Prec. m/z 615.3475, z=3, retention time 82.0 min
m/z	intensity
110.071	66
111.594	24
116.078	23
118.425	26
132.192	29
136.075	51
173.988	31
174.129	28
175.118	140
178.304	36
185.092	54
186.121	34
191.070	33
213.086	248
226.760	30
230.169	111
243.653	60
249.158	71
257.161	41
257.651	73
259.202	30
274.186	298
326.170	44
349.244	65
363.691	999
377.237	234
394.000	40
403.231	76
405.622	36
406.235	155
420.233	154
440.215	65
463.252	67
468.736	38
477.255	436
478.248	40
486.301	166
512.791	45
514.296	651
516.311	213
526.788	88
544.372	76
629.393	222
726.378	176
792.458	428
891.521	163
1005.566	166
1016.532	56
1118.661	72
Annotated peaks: H immonium at 110.071, Y immonium at 136.075, y1+ at 175.118, internal-PD-CO at 185.092, internal-PD at 213.086, whole tag at 230.169, y2-NH3+ at 257.161, b2++ at 257.651, y2+ at 274.186, internal-PDI at 326.170, a1+ at 349.244, b4++ at 363.691, b1+ at 377.237, y3+ at 403.231, b5++ at 420.233, internal-PDIN at 440.215, b6-NH3++ at 468.736, b6++ at 477.255, a2+ at 486.301, b2+ at 514.296, y4+ at 516.311, b7++ at 526.788, y5+ at 629.393, b4+ at 726.378, y6+ at 792.458, y7+ at 891.521, y8+ at 1005.566, y9+ at 1118.661
Putative peptide: (tmt)-FHPDINVYIIEVR [0.99]
Chemical formula: C84[13C]4H135N20[15N]O22
Monoisotopic mass: 1843.0195 Da
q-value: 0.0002
Neutral mass: 1843.021 Da

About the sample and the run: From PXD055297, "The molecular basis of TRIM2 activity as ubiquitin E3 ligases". The study covers Homo sapiens and Mus musculus. Sample details: method: TMT isobaric labelling, high pH reversed-phase fractionation, nanoLC-MS/MS DDA; fraction: fraction 3. Digestion was done with trypsin. The data were collected using HCD fragmentation.